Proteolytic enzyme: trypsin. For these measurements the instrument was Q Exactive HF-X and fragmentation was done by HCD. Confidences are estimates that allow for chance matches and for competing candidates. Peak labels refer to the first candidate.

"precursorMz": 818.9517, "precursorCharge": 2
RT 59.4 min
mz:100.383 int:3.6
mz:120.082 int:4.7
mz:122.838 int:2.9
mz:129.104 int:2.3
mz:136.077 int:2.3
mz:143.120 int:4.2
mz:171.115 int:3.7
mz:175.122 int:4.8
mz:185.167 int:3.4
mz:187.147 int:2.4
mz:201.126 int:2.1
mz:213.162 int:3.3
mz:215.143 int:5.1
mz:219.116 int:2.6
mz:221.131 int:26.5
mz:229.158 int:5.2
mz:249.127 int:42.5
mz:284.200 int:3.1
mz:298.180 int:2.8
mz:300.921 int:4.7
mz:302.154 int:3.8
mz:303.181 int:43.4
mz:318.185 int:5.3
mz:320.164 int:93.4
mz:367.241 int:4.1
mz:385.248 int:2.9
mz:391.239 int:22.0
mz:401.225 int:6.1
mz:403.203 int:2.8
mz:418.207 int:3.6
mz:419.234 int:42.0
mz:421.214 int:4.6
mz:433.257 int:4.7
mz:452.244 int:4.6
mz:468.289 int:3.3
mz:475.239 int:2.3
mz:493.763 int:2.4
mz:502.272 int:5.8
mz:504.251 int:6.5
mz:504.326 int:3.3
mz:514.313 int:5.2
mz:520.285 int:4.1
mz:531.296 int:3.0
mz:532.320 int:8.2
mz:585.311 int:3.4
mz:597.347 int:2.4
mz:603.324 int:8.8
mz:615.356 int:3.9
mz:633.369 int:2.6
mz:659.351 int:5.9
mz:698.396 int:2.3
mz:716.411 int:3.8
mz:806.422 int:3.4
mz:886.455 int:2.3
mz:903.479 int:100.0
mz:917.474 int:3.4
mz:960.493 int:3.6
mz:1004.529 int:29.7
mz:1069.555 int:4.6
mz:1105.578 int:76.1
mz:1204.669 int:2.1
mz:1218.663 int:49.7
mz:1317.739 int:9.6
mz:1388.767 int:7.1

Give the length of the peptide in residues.
Number of residues: 15.

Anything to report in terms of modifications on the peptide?
Negative.

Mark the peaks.
120.082	immonium F
143.120	internal AV-CO
171.115	internal AV
175.122	y1+
185.167	internal VI-CO
187.147	internal IT-CO
213.162	internal VI
215.143	internal IT
219.116	internal FA
221.131	a2+
249.127	b2+
284.200	internal AVI
302.154	b3-H2O+
303.181	y2+
318.185	internal FAV
320.164	b3+
385.248	internal AVIT
391.239	a4+
401.225	b4-H2O+
403.203	internal TPFG
418.207	y3+
419.234	b4+
452.244	y8++
493.763	y9-H2O++
504.326	a5+
514.313	b5-H2O+
531.296	y4+
532.320	b5+
585.311	y5-NH3+
615.356	b6-H2O+
633.369	b6+
659.351	y6+
716.411	b7-H2O+
806.422	y7+
886.455	y8-NH3+
903.479	y8+
1004.529	y9+
1105.578	y10+
1218.663	y11+
1317.739	y12+
1388.767	y13+

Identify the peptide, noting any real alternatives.
1) TFAVITTPFGALDQR [confident, 99%]

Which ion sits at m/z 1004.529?
m/z 1004.529: y9+, the last 9 residues (TPFGALDQR), charge 1+.

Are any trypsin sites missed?
It has none.